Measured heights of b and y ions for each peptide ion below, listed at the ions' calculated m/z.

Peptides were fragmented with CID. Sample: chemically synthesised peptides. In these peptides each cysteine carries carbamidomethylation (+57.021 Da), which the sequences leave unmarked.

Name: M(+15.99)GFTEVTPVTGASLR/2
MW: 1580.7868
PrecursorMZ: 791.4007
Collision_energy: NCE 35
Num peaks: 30
288.20 4 y_2
352.13 11 b_3
352.21 11 y_7(2+)
375.24 7 y_3
446.27 2 y_4
451.26 1 y_9(2+)
453.18 5 b_4
503.29 12 y_5
565.31 2 y_11(2+)
582.22 12 b_5
604.34 18 y_6
615.84 1 y_12(2+)
681.29 29 b_6
689.37 2 y_13(2+)
703.41 2 y_7
782.34 58 b_7
800.46 100 y_8
879.39 1 b_8
901.51 93 y_9
978.46 10 b_9
1000.58 39 y_10
1079.51 6 b_10
1129.62 18 y_11
1136.53 1 b_11
1207.57 6 b_12
1230.67 29 y_12
1294.60 1 b_13
1377.74 1 y_13
1407.68 2 b_14
1434.76 1 y_14

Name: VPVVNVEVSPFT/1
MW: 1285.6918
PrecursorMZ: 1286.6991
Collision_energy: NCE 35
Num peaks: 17
364.19 1 y_3
395.27 5 b_4
451.22 5 y_4
509.31 48 b_5
550.29 2 y_5
608.38 32 b_6
679.33 3 y_6
737.42 100 b_7
778.40 6 y_7
836.49 96 b_8
892.44 5 y_8
923.52 51 b_9
991.51 8 y_9
1020.57 5 b_10
1090.58 1 y_10
1167.64 54 b_11
1187.63 2 y_11

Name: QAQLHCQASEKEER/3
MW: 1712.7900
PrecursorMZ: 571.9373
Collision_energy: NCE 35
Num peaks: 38
175.12 10 y_1
200.10 3 b_2
217.11 1 y_3(2+)
281.15 10 y_4(2+)
289.66 3 b_5(2+)
304.16 100 y_2
328.16 4 b_3
345.67 2 y_5(2+)
369.67 6 b_6(2+)
389.19 10 y_6(2+)
424.71 25 y_7(2+)
433.20 18 y_3
433.70 18 b_7(2+)
441.25 2 b_4
469.22 1 b_8(2+)
488.74 7 y_8(2+)
512.74 1 b_9(2+)
561.30 45 y_4
568.75 24 y_9(2+)
577.26 1 b_10(2+)
578.30 1 b_5
637.28 89 y_10(2+)
641.30 2 b_11(2+)
690.34 13 y_5
693.83 51 y_11(2+)
705.83 27 b_12(2+)
738.34 2 b_6
757.85 65 y_12(2+)
777.37 29 y_6
793.37 7 y_13(2+)
848.41 19 y_7
866.39 1 b_7
937.43 1 b_8
976.47 5 y_8
1024.46 1 b_9
1136.50 11 y_9
1153.51 2 b_10
1273.56 1 y_10

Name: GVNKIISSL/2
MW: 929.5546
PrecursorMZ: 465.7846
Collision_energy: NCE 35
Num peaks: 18
132.10 1 y_1
157.10 6 b_2
200.12 1 b_4(2+)
219.13 11 y_2
271.14 3 b_3
306.17 60 y_3
313.21 1 b_6(2+)
387.74 4 y_7(2+)
399.24 7 b_4
400.24 7 b_8(2+)
419.25 12 y_4
512.32 15 b_5
532.33 8 y_5
625.40 100 b_6
660.43 5 y_6
712.44 13 b_7
774.47 37 y_7
799.47 13 b_8

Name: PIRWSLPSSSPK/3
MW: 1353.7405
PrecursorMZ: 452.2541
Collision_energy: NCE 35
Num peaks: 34
147.11 1 y_1
166.10 1 y_3(2+)
184.13 1 b_3(2+)
209.62 1 y_4(2+)
211.14 1 b_2
244.17 3 y_2
253.13 1 y_5(2+)
277.17 8 b_4(2+)
301.66 100 y_6(2+)
320.68 10 b_5(2+)
331.20 1 y_3
358.20 2 y_7(2+)
367.25 2 b_3
377.22 49 b_6(2+)
401.72 1 y_8(2+)
418.23 4 y_4
425.75 7 b_7(2+)
469.27 1 b_8(2+)
494.76 1 y_9(2+)
505.26 15 y_5
512.78 1 b_9(2+)
553.32 4 b_4
556.30 1 b_10(2+)
572.81 7 y_10(2+)
602.31 97 y_6
629.35 7 y_11(2+)
640.36 12 b_5
715.40 1 y_7
753.44 40 b_6
802.43 1 y_8
850.49 1 b_7
937.53 1 b_8
988.51 1 y_9
1111.59 1 b_10

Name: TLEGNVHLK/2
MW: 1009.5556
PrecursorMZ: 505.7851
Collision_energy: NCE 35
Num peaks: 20
147.11 1 y_1
215.14 22 b_2
260.20 5 y_2
334.20 1 y_6(2+)
344.18 5 b_3
376.19 1 b_7(2+)
397.26 5 y_3
398.72 20 y_7(2+)
401.20 2 b_4
432.73 2 b_8(2+)
455.26 58 y_8(2+)
496.32 35 y_4
515.25 1 b_5
610.37 3 y_5
614.31 2 b_6
667.39 31 y_6
751.37 8 b_7
796.43 100 y_7
864.46 11 b_8
909.52 1 y_8

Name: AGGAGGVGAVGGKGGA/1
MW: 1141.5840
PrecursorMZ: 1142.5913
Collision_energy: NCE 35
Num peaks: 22
332.19 3 y_4
371.17 4 b_6
389.21 3 y_5
446.24 29 y_6
470.24 23 b_7
527.26 17 b_8
545.30 39 y_7
598.29 27 b_9
616.34 16 y_8
673.36 78 y_9
697.36 55 b_10
754.38 14 b_11
772.43 15 y_10
811.41 31 b_12
829.45 36 y_11
886.47 64 y_12
939.50 100 b_13
957.51 23 y_13
996.52 94 b_14
1014.53 72 y_14
1053.54 64 b_15
1071.55 22 y_15

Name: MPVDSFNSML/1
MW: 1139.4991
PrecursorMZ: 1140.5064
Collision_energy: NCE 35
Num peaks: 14
328.17 1 b_3
350.17 1 y_3
443.20 8 b_4
464.22 5 y_4
530.23 5 b_5
611.29 2 y_5
677.30 21 b_6
698.32 11 y_6
791.34 32 b_7
813.34 14 y_7
878.37 35 b_8
912.41 8 y_8
1009.41 100 b_9
1009.47 100 y_9

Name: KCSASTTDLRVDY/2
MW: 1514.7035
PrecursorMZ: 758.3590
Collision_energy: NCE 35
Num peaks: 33
289.13 4 b_2
297.11 1 y_2
318.14 1 b_6(2+)
376.16 1 b_3
390.70 1 y_6(2+)
396.18 1 y_3
426.18 1 b_8(2+)
447.20 4 b_4
491.75 1 y_8(2+)
534.23 3 b_5
535.26 1 y_9(2+)
552.28 9 y_4
560.77 8 b_10(2+)
570.78 1 y_10(2+)
610.31 5 b_11(2+)
614.30 1 y_11(2+)
635.28 3 b_6
665.36 100 y_5
667.82 68 b_12(2+)
694.31 11 y_12(2+)
736.33 7 b_7
780.39 9 y_6
851.36 76 b_8
881.44 12 y_7
964.44 5 b_9
982.48 13 y_8
1069.52 20 y_9
1120.54 1 b_10
1140.55 13 y_10
1219.61 1 b_11
1227.59 34 y_11
1334.64 1 b_12
1387.62 34 y_12